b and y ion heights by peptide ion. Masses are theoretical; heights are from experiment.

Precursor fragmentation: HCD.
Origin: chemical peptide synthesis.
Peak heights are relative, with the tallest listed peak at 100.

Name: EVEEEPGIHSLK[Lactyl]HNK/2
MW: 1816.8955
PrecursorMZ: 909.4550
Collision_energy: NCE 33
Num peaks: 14
147.113 35 y1
229.118 44 b2
261.156 100 y2
358.161 35 b3
398.215 29 y3
487.203 24 b4
598.331 9 y4
601.836 23 y10^2+
616.246 11 b5
795.400 9 y13^2+
798.447 16 y6
836.402 14 b14^2+
935.506 27 y7
1202.664 25 y10

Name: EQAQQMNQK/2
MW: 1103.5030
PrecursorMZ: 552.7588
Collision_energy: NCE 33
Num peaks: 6
147.113 11 y1
258.108 6 b2
329.146 21 b3
457.204 13 b4
648.313 89 y5
776.372 100 y6

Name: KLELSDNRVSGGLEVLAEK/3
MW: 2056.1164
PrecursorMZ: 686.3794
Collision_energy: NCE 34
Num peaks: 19
147.113 28 y1
242.186 4 b2
276.155 13 y2
347.193 16 y3
371.229 7 b3
460.277 9 y4
559.345 4 y5
571.345 3 b5
685.375 6 b13^2+
686.372 100 b6
688.388 3 y6
749.897 21 b14^2+
787.413 11 y15^2+
799.431 15 b15^2+
800.415 4 b7
843.955 12 y16^2+
908.476 32 y17^2+
965.018 20 y18^2+
1002.547 3 y10